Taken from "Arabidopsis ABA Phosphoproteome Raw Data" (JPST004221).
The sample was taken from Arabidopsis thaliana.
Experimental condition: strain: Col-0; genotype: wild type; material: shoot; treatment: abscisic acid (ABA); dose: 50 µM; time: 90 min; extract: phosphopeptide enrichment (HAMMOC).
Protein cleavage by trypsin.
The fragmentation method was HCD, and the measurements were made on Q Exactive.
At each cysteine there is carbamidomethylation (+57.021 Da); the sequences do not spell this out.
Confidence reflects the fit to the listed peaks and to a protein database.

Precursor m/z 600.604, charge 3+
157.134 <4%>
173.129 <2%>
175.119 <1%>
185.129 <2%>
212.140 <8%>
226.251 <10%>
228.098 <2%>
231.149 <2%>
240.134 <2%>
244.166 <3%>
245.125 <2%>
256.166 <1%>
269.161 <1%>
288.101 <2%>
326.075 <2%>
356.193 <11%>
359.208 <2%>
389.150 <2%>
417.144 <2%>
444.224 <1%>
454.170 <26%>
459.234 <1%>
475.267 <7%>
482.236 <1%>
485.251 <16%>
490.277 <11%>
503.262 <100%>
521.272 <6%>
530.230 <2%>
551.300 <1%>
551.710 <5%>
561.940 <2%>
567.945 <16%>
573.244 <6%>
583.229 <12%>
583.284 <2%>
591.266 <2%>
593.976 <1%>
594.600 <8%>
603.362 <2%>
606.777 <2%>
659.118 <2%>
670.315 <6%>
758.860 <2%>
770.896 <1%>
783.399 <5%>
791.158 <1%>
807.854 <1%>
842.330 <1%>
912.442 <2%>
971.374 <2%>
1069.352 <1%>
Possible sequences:
  EDRGS(ph)GEEEKIPAFR - 90%
Monoisotopic mass: 1798.7887 Da; Bond coverage: 4 of 14; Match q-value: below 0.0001; Protein's organism: Arabidopsis thaliana; Observed mass: 1798.790 Da; Residues the ladder does not order: E1-E9, P12-F14
What each peak is: 175.119 y1 | 490.277 y4 | 603.362 y5 | 1069.352 b9 | 842.330 b8-H3PO4 | 971.374 b9-H3PO4 | 606.777 b11-H3PO4 2+ | 567.945 precursor-H3PO4 3+ | 594.600 precursor-H2O 3+